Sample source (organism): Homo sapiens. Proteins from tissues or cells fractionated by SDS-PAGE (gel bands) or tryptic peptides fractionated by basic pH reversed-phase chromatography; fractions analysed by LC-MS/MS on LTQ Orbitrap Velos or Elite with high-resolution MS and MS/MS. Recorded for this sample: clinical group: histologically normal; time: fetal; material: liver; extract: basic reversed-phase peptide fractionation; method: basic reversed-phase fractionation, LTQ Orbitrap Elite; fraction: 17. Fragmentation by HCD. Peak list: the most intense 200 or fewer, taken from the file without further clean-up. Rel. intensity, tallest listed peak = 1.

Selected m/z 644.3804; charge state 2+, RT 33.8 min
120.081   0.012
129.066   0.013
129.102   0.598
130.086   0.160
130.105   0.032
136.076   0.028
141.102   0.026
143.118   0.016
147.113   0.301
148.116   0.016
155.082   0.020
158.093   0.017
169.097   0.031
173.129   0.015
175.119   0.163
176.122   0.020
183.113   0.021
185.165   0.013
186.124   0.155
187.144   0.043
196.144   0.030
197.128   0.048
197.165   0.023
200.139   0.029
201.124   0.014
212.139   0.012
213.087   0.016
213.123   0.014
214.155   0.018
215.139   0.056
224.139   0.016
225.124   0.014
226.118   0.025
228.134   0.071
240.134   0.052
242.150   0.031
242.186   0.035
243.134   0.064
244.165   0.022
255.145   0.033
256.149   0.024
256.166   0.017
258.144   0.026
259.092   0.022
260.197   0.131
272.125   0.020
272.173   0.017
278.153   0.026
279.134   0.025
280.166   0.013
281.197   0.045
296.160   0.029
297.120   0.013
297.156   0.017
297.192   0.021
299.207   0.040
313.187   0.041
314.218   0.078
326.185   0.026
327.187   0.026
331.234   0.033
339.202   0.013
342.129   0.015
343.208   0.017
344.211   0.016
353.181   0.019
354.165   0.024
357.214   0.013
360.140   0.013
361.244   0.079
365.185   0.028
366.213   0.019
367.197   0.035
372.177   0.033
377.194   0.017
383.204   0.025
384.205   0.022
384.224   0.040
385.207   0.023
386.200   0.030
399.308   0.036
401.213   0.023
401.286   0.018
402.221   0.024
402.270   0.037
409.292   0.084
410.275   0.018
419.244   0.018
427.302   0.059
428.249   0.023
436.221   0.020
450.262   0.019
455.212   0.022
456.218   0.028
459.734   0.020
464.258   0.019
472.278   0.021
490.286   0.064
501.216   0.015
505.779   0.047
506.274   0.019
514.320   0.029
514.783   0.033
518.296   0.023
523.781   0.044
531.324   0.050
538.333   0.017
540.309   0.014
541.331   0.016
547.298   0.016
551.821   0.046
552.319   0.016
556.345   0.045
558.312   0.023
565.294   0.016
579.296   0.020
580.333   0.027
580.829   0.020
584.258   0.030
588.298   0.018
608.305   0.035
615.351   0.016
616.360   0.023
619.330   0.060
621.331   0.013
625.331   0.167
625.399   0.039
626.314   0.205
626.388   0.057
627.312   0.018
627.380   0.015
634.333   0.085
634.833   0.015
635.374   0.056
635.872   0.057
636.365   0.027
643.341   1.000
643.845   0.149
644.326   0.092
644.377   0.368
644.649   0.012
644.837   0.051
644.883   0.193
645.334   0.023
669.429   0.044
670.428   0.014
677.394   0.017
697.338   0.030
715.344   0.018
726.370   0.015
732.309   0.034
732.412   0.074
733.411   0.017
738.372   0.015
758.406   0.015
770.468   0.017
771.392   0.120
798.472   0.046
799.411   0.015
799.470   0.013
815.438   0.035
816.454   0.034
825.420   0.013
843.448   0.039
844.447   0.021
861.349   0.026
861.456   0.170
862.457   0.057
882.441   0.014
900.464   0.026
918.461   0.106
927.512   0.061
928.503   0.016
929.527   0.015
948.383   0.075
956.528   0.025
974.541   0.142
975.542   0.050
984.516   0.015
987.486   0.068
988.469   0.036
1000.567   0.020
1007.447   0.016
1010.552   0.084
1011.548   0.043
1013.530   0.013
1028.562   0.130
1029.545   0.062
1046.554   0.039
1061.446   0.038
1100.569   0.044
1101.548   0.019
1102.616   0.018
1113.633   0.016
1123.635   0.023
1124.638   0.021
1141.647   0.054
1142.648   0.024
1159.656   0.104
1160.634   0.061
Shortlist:
- KGKIELEETIK [99%]
PTMs: none
Elemental formula: C57H102N14O19
Calculated mass: 1286.7446 Da
Explained intensity: 47%
Bonds covered: 10 of 10
Taxon: Homo sapiens
Order not shown by the fragments: none
Peaks accounted for: 129.10 = y1-18 | 130.09 = y1-17 | 130.11 = y1-18 13C | 147.11 = y1 | 148.12 = y1 13C | 169.10 = b2-17 | 186.12 = b2 | 187.14 = internal-TI-28 | 197.13 = internal-TI-18 | 215.14 = internal-TI | 225.12 = internal-IE-18 | 242.19 = y2-18 | 243.13 = internal-IE | 259.09 = internal-EE | 260.20 = y2 | 297.19 = b3-17 | 299.21 = internal-GKI | 314.22 = b3 | 342.13 = internal-EET-18 | 354.17 = internal-ELE-18 | 360.14 = internal-EET | 361.24 = y3 | 372.18 = internal-ELE | 399.31 = a4 | 409.29 = b4-18 | 410.28 = b4-17 | 427.30 = b4 | 428.25 = internal-GKIE | 464.26 = b8(2+) | 472.28 = y4-18 | 490.29 = y4 | 501.22 = internal-ELEE | 505.78 = b9-18(2+) | 506.27 = b9-17(2+) | 514.78 = b9(2+) | 538.33 = b5-18 | 551.82 = y9(2+) | 552.32 = y9(2+) 13C | 556.35 = b5 | 580.33 = y10(2+) | 580.83 = y10(2+) 13C | 619.33 = y5 | 635.37 = precursor-18(2+) | 635.87 = precursor-17(2+) | 644.38 = precursor(2+) | 644.88 = precursor(2+) 13C | 669.43 = b6 | 670.43 = b6 13C | 732.41 = y6 | 733.41 = y6 13C | 798.47 = b7 | 799.47 = b7 13C | 843.45 = y7-18 | 844.45 = y7-18 13C | 861.46 = y7 | 862.46 = y7 13C | 927.51 = b8 | 956.53 = y8-18 | 974.54 = y8 | 975.54 = y8 13C | 1000.57 = a9 | 1010.55 = b9-18 | 1011.55 = b9-18 13C | 1028.56 = b9 | 1123.64 = b10-18 | 1124.64 = b10-18 13C | 1141.65 = b10 | 1142.65 = b10 13C | 1159.66 = y10